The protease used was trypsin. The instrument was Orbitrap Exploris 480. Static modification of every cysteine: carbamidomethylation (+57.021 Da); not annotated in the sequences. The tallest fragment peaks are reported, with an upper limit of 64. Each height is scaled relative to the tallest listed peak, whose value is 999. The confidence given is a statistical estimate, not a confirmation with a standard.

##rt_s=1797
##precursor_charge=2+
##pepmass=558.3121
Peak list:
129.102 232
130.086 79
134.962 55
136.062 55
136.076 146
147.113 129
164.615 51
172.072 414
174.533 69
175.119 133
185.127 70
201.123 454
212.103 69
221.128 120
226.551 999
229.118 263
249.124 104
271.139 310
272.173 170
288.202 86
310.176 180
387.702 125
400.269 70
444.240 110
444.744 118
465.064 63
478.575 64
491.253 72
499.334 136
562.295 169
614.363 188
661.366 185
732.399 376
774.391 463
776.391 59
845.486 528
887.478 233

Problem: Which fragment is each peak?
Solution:
175.119	y1 +R
491.253	y4 +NTT
562.295	y5 +A
661.366	y6 +V
732.399	y7 +A
845.486	y8 +L
172.072	b2 +NG
271.139	b3 +V

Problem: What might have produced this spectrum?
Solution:
  NGVLAVANTTR	confident, 99%

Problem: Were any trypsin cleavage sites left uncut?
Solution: None.